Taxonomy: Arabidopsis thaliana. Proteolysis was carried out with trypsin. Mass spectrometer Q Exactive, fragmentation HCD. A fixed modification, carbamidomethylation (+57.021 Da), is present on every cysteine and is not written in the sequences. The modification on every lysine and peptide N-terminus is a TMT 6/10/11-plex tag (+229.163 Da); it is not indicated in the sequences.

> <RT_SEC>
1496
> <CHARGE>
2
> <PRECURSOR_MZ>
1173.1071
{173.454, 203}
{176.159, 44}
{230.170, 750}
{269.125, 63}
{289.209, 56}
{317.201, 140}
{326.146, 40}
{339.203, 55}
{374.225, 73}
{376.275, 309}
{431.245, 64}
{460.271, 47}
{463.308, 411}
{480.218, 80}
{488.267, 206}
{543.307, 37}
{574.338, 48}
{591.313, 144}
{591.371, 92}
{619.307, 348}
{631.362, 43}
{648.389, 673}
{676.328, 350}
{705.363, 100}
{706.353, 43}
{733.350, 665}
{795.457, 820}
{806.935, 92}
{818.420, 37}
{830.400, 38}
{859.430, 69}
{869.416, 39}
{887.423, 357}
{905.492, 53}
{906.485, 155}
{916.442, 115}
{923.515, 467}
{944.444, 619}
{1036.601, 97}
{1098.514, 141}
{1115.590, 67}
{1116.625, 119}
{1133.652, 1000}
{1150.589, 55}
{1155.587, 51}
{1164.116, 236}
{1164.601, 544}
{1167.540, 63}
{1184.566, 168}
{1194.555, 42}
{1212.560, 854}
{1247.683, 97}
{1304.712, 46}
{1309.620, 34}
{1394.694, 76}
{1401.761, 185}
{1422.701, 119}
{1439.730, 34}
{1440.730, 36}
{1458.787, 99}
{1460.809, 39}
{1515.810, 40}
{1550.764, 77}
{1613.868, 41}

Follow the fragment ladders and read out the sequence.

The precursor m/z of 1173.1071 at charge 2+ translates to a neutral mass of 2344.200 Da.

The y ions, taken from the C-terminus, build up from water plus a proton (19.018):
y1 376.275: +357.257 = K(+229.16)
y2 463.308: +87.033 = S
y3 591.371: +128.063 = Q
y4 648.389: +57.018 = G
y5 795.457: +147.068 = F
y6 923.515: +128.058 = Q
y7 1036.601: +113.086 = L/I
y8 1133.652: +97.051 = P
y9 1247.683: +114.031 = N
y10 1304.712: +57.029 = G
y11 1401.761: +97.049 = P
y12 1458.787: +57.026 = G
y13 1515.810: +57.023 = G
End of the y ladder to MH+: 829.40 = an unread stretch

Starting from a proton (1.007), the b series reads from the N-terminus:
b1 317.201: +316.194 = S with the terminal +229.16
b2 374.225: +57.024 = G
b3 431.245: +57.020 = G
b4 488.267: +57.022 = G
b5 619.307: +131.040 = M
b6 676.328: +57.021 = G
b7 733.350: +57.022 = G
b8 830.400: +97.050 = P
b9 887.423: +57.023 = G
b10 944.444: +57.021 = G
b12 1098.514: +154.070 = possibly G + P (order not shown)
b13 1212.560: +114.046 = N
b14 1309.620: +97.060 = P
b15 1422.701: +113.081 = L/I
b16 1550.764: +128.063 = Q

The peptide comes out as SGGGMGGPGGPGNPLQFGQSK, calculated mass 2344.200 Da. These steps cannot tell L from I.

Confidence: high
Marked peaks:
mz,ion
230.17,intact tag
269.13,internal-PGN
289.21,a1+
317.20,b1+
326.15,internal-GPGN
339.20,internal-PLQ
374.23,b2+
376.28,y1+
431.25,b3+
460.27,a4+
463.31,y2+
480.22,internal-PGGPGN
488.27,b4+
574.34,y3-NH3+
591.31,a5+
591.37,y3+
619.31,b5+
631.36,y4-NH3+
648.39,y4+
676.33,b6+
733.35,b7+
795.46,y5+
806.94,y14++
830.40,b8+
859.43,a9+
869.42,b9-H2O+
887.42,b9+
906.49,y6-NH3+
923.52,y6+
944.44,b10+
1036.60,y7+
1098.51,b12+
1116.63,y8-NH3+
1133.65,y8+
1164.60,parent-NH3++
1184.57,a13+
1194.56,b13-H2O+
1212.56,b13+
1247.68,y9+
1304.71,y10+
1309.62,b14+
1401.76,y11+
1422.70,b15+
1458.79,y12+
1515.81,y13+
1550.76,b16+